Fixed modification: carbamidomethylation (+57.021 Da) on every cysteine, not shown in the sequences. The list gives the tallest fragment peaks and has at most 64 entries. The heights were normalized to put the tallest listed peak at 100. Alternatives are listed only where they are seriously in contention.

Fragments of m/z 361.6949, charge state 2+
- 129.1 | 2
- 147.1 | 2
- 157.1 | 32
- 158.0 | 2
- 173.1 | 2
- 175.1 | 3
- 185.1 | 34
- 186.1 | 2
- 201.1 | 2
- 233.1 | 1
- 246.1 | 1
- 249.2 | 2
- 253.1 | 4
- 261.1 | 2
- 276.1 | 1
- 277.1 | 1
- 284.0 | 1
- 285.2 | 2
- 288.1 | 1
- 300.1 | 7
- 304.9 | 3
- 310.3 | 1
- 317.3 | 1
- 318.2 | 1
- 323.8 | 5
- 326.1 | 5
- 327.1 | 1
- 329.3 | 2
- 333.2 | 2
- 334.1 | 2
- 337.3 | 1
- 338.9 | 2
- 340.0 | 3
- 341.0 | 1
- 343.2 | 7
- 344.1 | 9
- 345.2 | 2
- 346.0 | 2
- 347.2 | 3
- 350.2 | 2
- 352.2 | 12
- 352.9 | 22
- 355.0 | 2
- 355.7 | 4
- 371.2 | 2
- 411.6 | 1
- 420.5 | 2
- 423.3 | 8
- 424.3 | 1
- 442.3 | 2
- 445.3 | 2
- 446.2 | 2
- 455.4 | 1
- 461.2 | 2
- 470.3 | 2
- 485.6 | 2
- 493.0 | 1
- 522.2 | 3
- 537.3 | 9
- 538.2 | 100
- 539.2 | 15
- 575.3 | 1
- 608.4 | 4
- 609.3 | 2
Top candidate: AIDAVPH
How sure: 99%
Mods: none | Chemical formula: C32H51N9O10 | Monoisotopic mass: 721.3759 Da | Error: -0.9 ppm | Share of listed intensity explained: 69% | Cleavages seen: 5 of 6 | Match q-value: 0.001 | Precursor neutral mass: 721.375 Da | Termini: one end was not made by the enzyme
Interpreted peaks: 538.2 [y5], 185.1 [b2], 157.1 [a2], 352.9 [parent-H2O(2+)], 539.2 [y5+i], 352.2 [y3], 423.3 [y4], 343.2 [a4], 300.1 [b3], 326.1 [y6(2+)], 253.1 [y2], 371.2 [b4], 424.3 [y4+i]

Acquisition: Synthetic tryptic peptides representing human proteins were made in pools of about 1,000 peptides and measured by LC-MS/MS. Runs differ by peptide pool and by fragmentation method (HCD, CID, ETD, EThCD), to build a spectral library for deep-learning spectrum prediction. Experimental condition: run type: standard; material: synthetic tryptic peptide pool. Instrument: Orbitrap Fusion ETD, CID. Fragments were measured at unit resolution, so match them within 0.5 m/z. Sample: chemically synthesised peptides.